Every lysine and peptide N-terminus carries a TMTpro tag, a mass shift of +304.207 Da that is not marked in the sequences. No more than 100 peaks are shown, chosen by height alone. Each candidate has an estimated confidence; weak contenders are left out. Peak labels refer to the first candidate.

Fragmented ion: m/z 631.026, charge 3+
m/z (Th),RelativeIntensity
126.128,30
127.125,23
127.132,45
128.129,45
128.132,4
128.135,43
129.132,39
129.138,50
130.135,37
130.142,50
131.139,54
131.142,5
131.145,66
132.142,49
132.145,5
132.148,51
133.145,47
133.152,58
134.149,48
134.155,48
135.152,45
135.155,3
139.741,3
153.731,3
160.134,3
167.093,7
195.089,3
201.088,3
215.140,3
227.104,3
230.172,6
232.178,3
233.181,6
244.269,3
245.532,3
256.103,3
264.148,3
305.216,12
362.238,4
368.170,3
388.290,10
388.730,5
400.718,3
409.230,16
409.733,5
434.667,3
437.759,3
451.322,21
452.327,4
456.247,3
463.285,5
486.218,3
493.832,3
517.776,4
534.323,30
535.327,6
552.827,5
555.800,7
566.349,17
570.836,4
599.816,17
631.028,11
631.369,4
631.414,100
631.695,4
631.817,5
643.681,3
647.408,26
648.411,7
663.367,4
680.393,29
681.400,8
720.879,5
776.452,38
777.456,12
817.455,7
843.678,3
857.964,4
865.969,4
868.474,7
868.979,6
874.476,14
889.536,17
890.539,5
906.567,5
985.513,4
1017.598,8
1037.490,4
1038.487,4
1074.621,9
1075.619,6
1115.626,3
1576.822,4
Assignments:
y1: 451.322
y2: 566.349
y3: 680.393
y4: 817.455
y4++: 409.230
y5: 874.476
y7: 1115.626
b1: 362.238
b2: 463.285
b3: 534.323
b4: 647.408
b5: 776.452
b6: 889.536
b7: 1017.598
b8: 1074.621
b10++: 663.367
b11++: 720.879
y4-NH3++: 400.718
y6-NH3: 985.513
prec+++: 631.028
internal GH-CO: 167.093
internal GH: 195.089
tag ion: 305.216
tag reporter: 126.128
tag reporter: 127.125
tag reporter: 127.132
tag reporter: 128.129
tag reporter: 128.132
tag reporter: 128.135
tag reporter: 129.132
tag reporter: 129.138
tag reporter: 130.135
tag reporter: 130.142
tag reporter: 131.139
tag reporter: 131.142
tag reporter: 131.145
tag reporter: 132.142
tag reporter: 132.145
tag reporter: 132.148
tag reporter: 133.145
tag reporter: 133.152
tag reporter: 134.149
tag reporter: 134.155
tag reporter: 135.152
tag reporter: 135.155
y4++ isotope: 409.733
y1 isotope: 452.327
b3 isotope: 535.327
b4 isotope: 648.411
y3 isotope: 681.400
b5 isotope: 777.456
b6 isotope: 890.539
b8 isotope: 1075.619
Top candidate: GTAIELQGHNDK - 0.99
Modifications: only the fixed ones
Monoisotopic mass: 1890.0456 Da
Bonds covered: 11 of 11
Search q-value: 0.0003
Order not fixed by the main ion series: none

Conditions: Species sampled: Mus musculus. Recorded for this sample: run type: fraction series; material: hippocampus; fraction: 40. The sample was digested using trypsin. MS2 spectra: HCD, acquired on Orbitrap Exploris 480.